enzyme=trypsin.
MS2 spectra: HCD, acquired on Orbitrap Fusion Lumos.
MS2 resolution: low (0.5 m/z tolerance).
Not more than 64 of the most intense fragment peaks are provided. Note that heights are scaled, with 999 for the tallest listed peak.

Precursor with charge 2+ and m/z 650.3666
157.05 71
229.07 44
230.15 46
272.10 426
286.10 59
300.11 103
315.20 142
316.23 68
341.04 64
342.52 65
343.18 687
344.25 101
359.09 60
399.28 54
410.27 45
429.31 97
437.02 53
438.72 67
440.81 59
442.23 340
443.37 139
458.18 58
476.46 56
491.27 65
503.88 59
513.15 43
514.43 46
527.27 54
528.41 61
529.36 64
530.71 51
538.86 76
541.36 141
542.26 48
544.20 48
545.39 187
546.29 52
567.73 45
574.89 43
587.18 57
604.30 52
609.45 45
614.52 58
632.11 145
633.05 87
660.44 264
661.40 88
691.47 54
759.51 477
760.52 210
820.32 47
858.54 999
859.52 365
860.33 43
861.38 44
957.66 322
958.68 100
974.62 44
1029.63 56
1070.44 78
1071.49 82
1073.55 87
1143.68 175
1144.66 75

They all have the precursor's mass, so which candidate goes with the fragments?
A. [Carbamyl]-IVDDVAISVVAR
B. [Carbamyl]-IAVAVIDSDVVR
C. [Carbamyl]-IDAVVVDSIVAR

Option: C; peptide: [Carbamyl]-IDAVVVDSIVAR. In terms of matched b and y ions, the counts are 2 for A, 3 for B and 14 for C.

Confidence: 90%
Ion assignments: y2-NH3 at 229.07 | b2 at 272.10 | a3 at 315.20 | b3 at 343.18 | b4 at 442.23 | b4 13C at 443.37 | y5-NH3 at 528.41 | b5 at 541.36 | b5 13C at 542.26 | y5 at 545.39 | y5 13C at 546.29 | y6 at 660.44 | y6 13C at 661.40 | y7 at 759.51 | y7 13C at 760.52 | y8 at 858.54 | y8 13C at 859.52 | y9 at 957.66 | y9 13C at 958.68 | y11 at 1143.68 | y11 13C at 1144.66